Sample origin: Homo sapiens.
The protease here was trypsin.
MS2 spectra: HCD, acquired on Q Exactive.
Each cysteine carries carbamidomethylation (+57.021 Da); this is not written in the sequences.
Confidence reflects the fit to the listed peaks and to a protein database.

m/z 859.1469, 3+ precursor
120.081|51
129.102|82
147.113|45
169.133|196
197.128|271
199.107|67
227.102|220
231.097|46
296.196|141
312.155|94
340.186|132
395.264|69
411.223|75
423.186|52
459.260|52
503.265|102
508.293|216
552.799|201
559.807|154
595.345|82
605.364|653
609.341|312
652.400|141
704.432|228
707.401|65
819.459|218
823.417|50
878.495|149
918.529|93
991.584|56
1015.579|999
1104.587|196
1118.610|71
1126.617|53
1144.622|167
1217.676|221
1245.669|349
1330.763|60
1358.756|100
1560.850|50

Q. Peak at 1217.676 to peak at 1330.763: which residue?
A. Between the peaks lies a gap of 113.087, matching leucine or isoleucine (L/I), for which the residue mass is 113.084.

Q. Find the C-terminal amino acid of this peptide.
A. Lysine, written K.

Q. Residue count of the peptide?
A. Length: 23 residues.

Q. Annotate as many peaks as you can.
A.
y1 147.113
y5 605.364
y6 704.432
y7 819.459
y8 918.529
y9 1015.579
y9++ 508.293
y10 1144.622
y11 1245.669
y12 1358.756
b2 197.128
b3 296.196
b4 395.264
b6 652.400
b8 878.495
b10 1104.587
b10++ 552.799
b11 1217.676
b11++ 609.341
b12 1330.763
b14 1560.850
y1-H2O 129.102
y10-H2O 1126.617
b13-H2O++ 707.401
a2 169.133
internal PT 199.107
internal EP 227.102
internal TE 231.097
internal PVD 312.155
internal PEI 340.186
internal PVDV 411.223
internal PTFL 459.260
immonium F 120.081

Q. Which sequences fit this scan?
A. VPVVKEPEPEIITEPVDVPTFLK - 0.99

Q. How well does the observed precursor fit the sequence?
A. From the calculated m/z, 859.1472, an error of -0.3 ppm follows.

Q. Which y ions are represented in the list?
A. y1, y5, y6, y7, y8, y9, y10, y11 and y12.

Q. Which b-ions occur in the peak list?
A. b2, b3, b4, b6, b8, b10, b11, b12 and b14.